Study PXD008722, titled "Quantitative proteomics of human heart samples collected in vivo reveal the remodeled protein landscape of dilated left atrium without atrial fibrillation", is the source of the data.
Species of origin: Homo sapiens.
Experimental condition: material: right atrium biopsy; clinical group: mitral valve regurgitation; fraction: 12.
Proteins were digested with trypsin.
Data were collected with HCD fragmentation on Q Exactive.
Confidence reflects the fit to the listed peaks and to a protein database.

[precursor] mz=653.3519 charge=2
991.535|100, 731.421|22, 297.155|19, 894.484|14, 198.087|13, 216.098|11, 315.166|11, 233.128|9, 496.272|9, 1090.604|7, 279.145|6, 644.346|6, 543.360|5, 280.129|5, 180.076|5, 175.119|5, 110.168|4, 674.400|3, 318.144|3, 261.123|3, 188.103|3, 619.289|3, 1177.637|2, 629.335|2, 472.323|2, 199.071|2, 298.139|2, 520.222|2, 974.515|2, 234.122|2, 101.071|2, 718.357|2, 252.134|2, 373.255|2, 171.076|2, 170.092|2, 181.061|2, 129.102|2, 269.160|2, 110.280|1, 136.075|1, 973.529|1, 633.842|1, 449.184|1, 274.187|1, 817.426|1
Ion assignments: 101.071: a1, 136.075: immonium Y, 175.119: y1, 188.103: a2, 198.087: b2-H2O, 199.071: b2-NH3, 216.098: b2, 233.128: internal-PY-CO, 261.123: internal-PY, 274.187: y2, 297.155: b3-H2O, 298.139: b3-NH3, 315.166: b3, 318.144: internal-PYG, 373.255: y3, 449.184: internal-PYGM, 472.323: y4, 496.272: y9²⁺, 520.222: internal-PYGMA, 543.360: y5, 619.289: internal-PYGMAV, 644.346: p-H2O²⁺, 674.400: y6, 731.421: y7, 894.484: y8, 974.515: y9-NH3, 991.535: y9, 1090.604: y10, 1177.637: y11
Suggested sequence: QSVPYGMAVVVR 0.99
Mods: none | Formula: C58H96N16O16S | Calculated monoisotopic mass: 1304.6911 Da | Matched intensity: 86% | Cleavages seen: 11 of 11 | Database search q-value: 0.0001